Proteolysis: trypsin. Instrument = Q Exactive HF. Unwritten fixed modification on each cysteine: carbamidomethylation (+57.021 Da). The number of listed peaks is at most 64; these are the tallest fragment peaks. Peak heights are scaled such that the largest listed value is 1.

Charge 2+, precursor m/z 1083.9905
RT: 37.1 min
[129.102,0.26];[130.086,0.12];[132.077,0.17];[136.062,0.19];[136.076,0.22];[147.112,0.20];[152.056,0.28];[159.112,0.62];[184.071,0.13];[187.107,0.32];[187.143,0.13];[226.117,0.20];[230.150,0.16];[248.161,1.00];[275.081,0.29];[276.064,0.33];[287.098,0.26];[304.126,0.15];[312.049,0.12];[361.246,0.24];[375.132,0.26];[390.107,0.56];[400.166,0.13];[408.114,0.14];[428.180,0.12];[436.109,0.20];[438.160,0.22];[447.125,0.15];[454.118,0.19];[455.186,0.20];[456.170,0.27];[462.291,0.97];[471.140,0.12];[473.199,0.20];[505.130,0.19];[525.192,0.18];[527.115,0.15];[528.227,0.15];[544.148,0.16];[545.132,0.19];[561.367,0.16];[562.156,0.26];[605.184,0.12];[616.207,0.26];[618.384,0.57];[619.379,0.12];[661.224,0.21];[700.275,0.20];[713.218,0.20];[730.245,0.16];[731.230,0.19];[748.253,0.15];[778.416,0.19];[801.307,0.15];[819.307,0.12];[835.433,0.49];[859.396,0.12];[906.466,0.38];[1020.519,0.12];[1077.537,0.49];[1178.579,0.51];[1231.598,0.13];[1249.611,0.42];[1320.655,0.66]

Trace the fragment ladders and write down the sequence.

The precursor at m/z 1083.9905, charge 2+, has a neutral mass of 2165.966 Da.

Stepping through the y ions from the C-terminus, beginning from water plus a proton (19.018):
y1 147.112: +128.094 = K
y2 248.161: +101.049 = T
y3 361.246: +113.085 = L/I
y4 462.291: +101.045 = T
y5 561.367: +99.076 = V
y6 618.384: +57.017 = G
y7 778.416: +160.032 = C(+57.02)
y8 835.433: +57.017 = G
y9 906.466: +71.033 = A
y10 1020.519: +114.053 = N
y11 1077.537: +57.018 = G
y12 1178.579: +101.042 = T
y13 1249.611: +71.032 = A
y14 1320.655: +71.044 = A
Step from the final y ion to the whole peptide (MH+): 846.32 = a gap (residues unknown)

b series from the N-terminal end, starting value H+ (1.007):
b2 187.107: +186.100 = a gap that may be S + V (this step gives no order)
b? 473.199: +286.092 = a gap (residues unknown)
b? 748.253: +275.054 = a gap that may be C(+57.02) + D (this step gives no order)

From b 748.253, y 1320.655 and the neutral mass: 99.07 = V

Partial sequence: <186.100><286.092><275.054>VAATGNAGCGVTLTK. Mass does not tell L from I, so L stands for either.

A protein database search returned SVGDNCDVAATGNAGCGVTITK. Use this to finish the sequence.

186.100: SV, 186.100 by calculation
286.092: GDN, 286.091 by calculation
275.054: C(+57.02)D, 275.058 by calculation
Calculated mass 2165.968 Da; observed 2165.966 Da.

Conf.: 99%
Peak assignments: y1 +K at 147.11; y2 +T at 248.16; y3 +I at 361.25; y4 +T at 462.29; y5 +V at 561.37; y6 +G at 618.38; y7 +C at 778.42; y8 +G at 835.43; y9 +A at 906.47; y10 +N at 1020.52; y11 +G at 1077.54; y12 +T at 1178.58; y13 +A at 1249.61; y14 +A at 1320.66; b2 +SV at 187.11; b5 +GDN at 473.20; b7 +CD at 748.25; y1-H2O at 129.10; y1-NH3 at 130.09; y2-H2O at 230.15; y13-H2O at 1231.60; b3-H2O at 226.12; b5-H2O at 455.19; b5-NH3 at 456.17; b6-NH3 at 616.21; b7-H2O at 730.25; b7-NH3 at 731.23; a2 at 159.11; NC internal at 275.08; CD internal at 276.06; GDN internal at 287.10; CDV internal at 375.13; DNC internal at 390.11; DNCD internal at 505.13